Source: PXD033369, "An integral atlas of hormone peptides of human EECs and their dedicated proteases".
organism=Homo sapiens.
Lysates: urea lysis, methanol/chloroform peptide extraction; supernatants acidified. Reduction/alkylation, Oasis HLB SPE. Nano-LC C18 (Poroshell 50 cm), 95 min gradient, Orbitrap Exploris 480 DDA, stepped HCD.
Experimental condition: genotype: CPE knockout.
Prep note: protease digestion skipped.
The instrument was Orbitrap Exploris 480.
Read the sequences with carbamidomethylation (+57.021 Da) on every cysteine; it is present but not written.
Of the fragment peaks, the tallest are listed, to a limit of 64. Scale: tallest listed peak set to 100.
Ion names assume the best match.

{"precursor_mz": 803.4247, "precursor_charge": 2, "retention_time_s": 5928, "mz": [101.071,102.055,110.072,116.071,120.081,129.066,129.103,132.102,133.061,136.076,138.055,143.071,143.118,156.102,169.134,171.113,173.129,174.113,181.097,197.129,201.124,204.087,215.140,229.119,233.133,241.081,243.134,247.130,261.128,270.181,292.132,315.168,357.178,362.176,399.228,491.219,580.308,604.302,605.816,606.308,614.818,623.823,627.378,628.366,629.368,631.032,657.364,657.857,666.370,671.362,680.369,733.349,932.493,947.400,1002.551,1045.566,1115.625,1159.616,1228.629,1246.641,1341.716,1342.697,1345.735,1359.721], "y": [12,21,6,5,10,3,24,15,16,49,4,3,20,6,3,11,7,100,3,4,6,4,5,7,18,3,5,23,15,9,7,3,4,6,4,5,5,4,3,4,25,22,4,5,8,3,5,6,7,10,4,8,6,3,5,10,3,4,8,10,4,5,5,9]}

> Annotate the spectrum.
immonium E at 102.055, b2-CH4SO at 197.129, y2-H2O at 229.119, a2 at 233.133, y2 at 247.130, b2 at 261.128, internal LNS at 315.168, b3 at 362.176, b4 at 491.219, b10(2+) at 580.308, b5 at 604.302, b11-H2O(2+) at 614.818, b11(2+) at 623.823, b12-H2O(2+) at 671.362, b12(2+) at 680.369, b6 at 733.349, y9 at 1002.551, b9 at 1045.566, y10 at 1115.625, b10 at 1159.616, b11-H2O at 1228.629, b11 at 1246.641, b12-H2O at 1341.716, b12-NH3 at 1342.697, y12 at 1345.735, b12 at 1359.721

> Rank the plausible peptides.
{"M[Oxidation]LTELEKALNSIID": "99%"}

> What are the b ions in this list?
b2, b3, b4, b5, b6, b9, b10, b11 and b12.

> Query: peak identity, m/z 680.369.
For m/z 680.369, the assignment is b12(2+): the first 12 residues (MLTELEKALNSI), charge 2+.

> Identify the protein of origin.
Protein S100-A8 (S100A8, P05109), residues 1 to 14.